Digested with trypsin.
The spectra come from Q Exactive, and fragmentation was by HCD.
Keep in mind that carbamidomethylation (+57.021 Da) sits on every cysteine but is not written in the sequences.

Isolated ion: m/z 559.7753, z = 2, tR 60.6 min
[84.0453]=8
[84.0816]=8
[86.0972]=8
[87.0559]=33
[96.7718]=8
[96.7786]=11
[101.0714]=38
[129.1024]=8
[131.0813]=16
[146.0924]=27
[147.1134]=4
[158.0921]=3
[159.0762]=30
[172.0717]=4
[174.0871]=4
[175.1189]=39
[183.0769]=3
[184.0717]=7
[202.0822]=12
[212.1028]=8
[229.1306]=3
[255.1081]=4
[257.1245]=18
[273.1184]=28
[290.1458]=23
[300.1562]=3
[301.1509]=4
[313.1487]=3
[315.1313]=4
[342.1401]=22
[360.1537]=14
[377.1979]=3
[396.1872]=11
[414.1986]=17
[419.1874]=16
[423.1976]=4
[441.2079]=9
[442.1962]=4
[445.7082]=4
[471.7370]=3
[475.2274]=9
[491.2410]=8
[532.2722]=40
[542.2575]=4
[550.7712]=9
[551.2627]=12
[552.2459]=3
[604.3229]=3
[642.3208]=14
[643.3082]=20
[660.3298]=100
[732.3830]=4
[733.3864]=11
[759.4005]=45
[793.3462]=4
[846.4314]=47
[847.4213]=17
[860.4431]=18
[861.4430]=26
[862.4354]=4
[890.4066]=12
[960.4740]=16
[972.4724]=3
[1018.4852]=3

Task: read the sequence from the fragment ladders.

Precursor record: m/z 559.7753 | charge 2+ | neutral mass 1117.536 Da.

The y series goes from the C-terminus, and its starting value is water plus a proton (19.018):
y1 175.1189: +156.1011 = R
y2 290.1458: +115.0269 = D
y3 419.1874: +129.0416 = E
y4 532.2722: +113.0848 = L/I
y5 660.3298: +128.0576 = Q
y6 759.4005: +99.0707 = V
y7 846.4314: +87.0309 = S
y8 960.4740: +114.0426 = N
Spacing between the final y ion and MH+: 158.07 = a gap that may be A + S, or G + T (this step gives no order)

b ladder (N-terminus first), start = proton (1.007):
b2 159.0762: +158.0689 = a gap that may be A + S, or G + T (this step gives no order)
b3 273.1184: +114.0422 = N
b4 360.1537: +87.0353 = S

From these steps alone: {158.0689}NSVQLEDR. L stands for leucine or isoleucine, which have the same mass.

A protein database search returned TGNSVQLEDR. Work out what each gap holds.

- TG: calculated 158.069, observed 158.0689
Peptide mass: 1117.536 Da (calculated).

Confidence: 99%
Annotation: {"84.0453": "imm(E-H2O)", "86.0972": "imm(L/I)", "87.0559": "imm(N)", "101.0714": "imm(Q)", "131.0813": "a2", "158.0921": "y1-NH3", "159.0762": "b2", "172.0717": "internal-GN", "174.0871": "internal-NS-CO", "175.1189": "y1", "184.0717": "internal-NS-H2O", "202.0822": "internal-NS", "255.1081": "b3-H2O", "273.1184": "b3", "290.1458": "y2", "301.1509": "internal-NSV", "342.1401": "b4-H2O", "360.1537": "b4", "419.1874": "y3", "441.2079": "b5-H2O", "442.1962": "b5-NH3", "471.7370": "y8-H2O++", "532.2722": "y4", "550.7712": "p-H2O++", "551.2627": "p-NH3++", "642.3208": "y5-H2O", "643.3082": "y5-NH3", "660.3298": "y5", "759.4005": "y6", "846.4314": "y7", "960.4740": "y8"}